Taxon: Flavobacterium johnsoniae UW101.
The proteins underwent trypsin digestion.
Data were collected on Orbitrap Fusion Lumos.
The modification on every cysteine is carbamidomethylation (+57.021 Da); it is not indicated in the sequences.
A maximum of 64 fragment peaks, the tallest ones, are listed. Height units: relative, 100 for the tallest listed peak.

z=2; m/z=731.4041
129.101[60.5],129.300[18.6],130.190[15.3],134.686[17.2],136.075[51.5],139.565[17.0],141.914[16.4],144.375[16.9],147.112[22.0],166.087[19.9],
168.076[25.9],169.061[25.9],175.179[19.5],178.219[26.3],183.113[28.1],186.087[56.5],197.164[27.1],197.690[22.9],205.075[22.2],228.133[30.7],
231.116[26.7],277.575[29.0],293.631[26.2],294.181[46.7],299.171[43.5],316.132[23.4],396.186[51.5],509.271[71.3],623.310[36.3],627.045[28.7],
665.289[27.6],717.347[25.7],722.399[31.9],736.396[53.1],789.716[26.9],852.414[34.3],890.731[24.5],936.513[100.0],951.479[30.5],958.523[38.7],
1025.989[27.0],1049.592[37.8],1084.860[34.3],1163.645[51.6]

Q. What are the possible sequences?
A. QGINISLLNTNFK, 0.99

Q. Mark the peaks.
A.
  936.513 y8
  509.271 y4
  129.101 y1-H2O
  186.087 b2
  736.396 y6
  1163.645 y10
  396.186 b4-NH3
  294.181 y2
  299.171 b3
  1049.592 y9
  623.310 y5
  722.399 precursor-H2O 2+
  228.133 int IN
  169.061 b2-NH3
  168.076 b2-H2O
  147.112 y1